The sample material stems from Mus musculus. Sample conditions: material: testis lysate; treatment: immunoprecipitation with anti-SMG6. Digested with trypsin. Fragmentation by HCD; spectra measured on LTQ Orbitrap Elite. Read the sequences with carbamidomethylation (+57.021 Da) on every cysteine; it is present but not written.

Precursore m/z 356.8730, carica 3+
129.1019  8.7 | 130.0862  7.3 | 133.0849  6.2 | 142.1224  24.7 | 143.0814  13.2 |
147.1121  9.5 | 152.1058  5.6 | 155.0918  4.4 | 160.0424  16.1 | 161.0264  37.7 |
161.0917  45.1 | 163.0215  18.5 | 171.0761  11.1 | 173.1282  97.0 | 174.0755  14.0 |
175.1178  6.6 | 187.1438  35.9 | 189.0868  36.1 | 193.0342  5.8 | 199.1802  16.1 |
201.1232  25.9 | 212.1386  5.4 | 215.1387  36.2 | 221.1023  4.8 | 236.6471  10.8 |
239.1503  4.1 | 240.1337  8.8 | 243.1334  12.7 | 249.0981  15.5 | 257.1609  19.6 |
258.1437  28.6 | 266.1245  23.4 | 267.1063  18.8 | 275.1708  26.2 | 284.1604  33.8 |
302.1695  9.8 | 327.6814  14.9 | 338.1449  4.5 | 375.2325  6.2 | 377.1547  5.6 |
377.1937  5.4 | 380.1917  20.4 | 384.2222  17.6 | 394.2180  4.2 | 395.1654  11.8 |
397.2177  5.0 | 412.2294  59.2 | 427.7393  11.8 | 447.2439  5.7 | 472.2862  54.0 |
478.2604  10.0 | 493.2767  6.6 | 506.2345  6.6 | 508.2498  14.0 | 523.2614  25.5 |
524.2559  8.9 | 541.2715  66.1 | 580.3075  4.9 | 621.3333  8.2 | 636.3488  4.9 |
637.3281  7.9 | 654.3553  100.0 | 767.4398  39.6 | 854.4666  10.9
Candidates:
1. ITSLIEHQK (99%)
Modifications: none; Elemental formula: C47H81N13O15; Precursor mass error: -0.3 ppm; Share of listed intensity explained: 75%; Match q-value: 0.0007; Protein: Zinc finger protein with KRAB and SCAN domains 3 (Zkscan3, Q91VW9); Taxon: Mus musculus; Order not fixed by the main ion series: none
Peak labels: {"147.1121": "y1", "275.1708": "y2", "412.2294": "y3", "541.2715": "y4", "654.3553": "y5", "327.6814": "y5++", "767.4398": "y6", "384.2222": "y6++", "854.4666": "y7", "427.7393": "y7++", "478.2604": "y8++", "215.1387": "b2", "302.1695": "b3", "129.1019": "y1-H2O", "130.0862": "y1-NH3", "257.1609": "y2-H2O", "258.1437": "y2-NH3", "394.2180": "y3-H2O", "523.2614": "y4-H2O", "636.3488": "y5-H2O", "637.3281": "y5-NH3", "284.1604": "b3-H2O", "187.1438": "a2", "161.0917": "internal TS-CO", "171.0761": "internal TS-H2O", "173.1282": "internal SL-CO", "189.0868": "internal TS", "201.1232": "internal SL", "243.1334": "internal IE", "249.0981": "internal EH-H2O", "266.1245": "internal HQ", "267.1063": "internal EH", "377.1547": "internal EHQ-H2O", "380.1917": "internal IEH", "395.1654": "internal EHQ", "493.2767": "internal LIEH", "508.2498": "internal IEHQ"}